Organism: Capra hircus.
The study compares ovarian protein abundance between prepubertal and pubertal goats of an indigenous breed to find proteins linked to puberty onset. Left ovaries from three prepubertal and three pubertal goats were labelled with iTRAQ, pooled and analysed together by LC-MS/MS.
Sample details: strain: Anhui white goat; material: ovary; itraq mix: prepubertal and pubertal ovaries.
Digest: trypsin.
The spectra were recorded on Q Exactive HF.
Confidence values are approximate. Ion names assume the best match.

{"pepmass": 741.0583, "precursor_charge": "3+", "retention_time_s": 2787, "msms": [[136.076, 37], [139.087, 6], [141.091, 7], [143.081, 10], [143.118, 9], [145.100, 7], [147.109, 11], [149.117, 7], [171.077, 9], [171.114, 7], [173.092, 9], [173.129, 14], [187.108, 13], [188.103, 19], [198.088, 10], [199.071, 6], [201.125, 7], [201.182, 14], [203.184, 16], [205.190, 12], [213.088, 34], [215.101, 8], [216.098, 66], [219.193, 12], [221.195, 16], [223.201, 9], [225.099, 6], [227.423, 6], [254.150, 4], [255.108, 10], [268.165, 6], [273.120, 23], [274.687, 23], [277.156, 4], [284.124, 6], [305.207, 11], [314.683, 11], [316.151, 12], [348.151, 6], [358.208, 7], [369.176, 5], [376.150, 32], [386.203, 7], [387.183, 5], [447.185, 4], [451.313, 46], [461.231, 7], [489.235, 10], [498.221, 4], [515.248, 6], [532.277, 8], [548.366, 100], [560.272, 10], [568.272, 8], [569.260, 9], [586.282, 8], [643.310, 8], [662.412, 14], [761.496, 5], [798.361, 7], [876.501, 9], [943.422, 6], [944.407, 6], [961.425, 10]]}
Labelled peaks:
- imm Y, 136.076
- int GI-CO, 143.118
- int GI, 171.114
- int AT, 173.092
- int TV-CO, 173.129
- int VD-CO, 187.108
- a2, 188.103
- b2-H2O, 198.088
- b2-NH3, 199.071
- int TV, 201.125
- int PD, 213.088
- int VD, 215.101
- b2, 216.098
- b3-H2O, 255.108
- b3, 273.120
- y2^2+, 274.687
- int YL, 277.156
- int APD, 284.124
- int TVD, 316.151
- a4, 358.208
- b4-NH3, 369.176
- int PDY, 376.150
- b4, 386.203
- int APDY, 447.185
- y1, 451.313
- int PDYL, 489.235
- b5-NH3, 498.221
- b5, 515.248
- y2, 548.366
- int PDYLA, 560.272
- b6-H2O, 568.272
- b6-NH3, 569.260
- b6, 586.282
- y3, 662.412
- y4, 761.496
- b8, 798.361
- y5, 876.501
- b9-H2O, 943.422
- b9-NH3, 944.407
- b9, 961.425
Sequence: NTGIEAPDYLATVDVNPK[iTRAQ8plex]
Probability: 99%
Calculated mass: 2220.1581 Da
Explained intensity: 75%
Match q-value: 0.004
Neutral mass: 2220.153 Da